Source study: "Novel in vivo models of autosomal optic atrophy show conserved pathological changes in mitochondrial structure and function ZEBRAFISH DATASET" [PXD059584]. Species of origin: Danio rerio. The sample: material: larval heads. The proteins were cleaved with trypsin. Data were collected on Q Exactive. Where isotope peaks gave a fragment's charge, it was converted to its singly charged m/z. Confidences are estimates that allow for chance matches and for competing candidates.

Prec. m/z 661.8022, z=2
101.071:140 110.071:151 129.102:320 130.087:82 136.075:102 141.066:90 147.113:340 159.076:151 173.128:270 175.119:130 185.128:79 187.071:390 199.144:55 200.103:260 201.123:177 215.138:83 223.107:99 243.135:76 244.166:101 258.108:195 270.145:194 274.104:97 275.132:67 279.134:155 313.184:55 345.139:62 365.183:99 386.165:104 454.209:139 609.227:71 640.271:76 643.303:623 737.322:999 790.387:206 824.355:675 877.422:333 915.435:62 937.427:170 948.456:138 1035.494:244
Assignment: GEAQLSPADRC[+47.9847]K
Assignment confidence: fairly confident, 90%
Modified residues: trioxidation on C11
Theoretical neutral mass: 1321.5932 Da
Precursor mass error: -2.6 ppm
Bonds covered: 8 of 11
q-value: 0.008
From protein: Elongation factor 2b (eef2b, Q6P3J5)
Location: 240-251
Species: Danio rerio
Order taken from the database: G1-E2, A8-D9, R10-C11
Peak identities: 101.071 = Q immonium; 129.102 = y1-H2O; 130.087 = y1-NH3; 147.113 = y1; 159.076 = a2; 173.128 = internal LS-CO; 187.071 = b2; 200.103 = internal AQ; 201.123 = internal LS; 258.108 = b3; 313.184 = internal AQL; 386.165 = b4; 454.209 = y3; 640.271 = y5; 737.322 = y6; 824.355 = y7; 937.427 = y8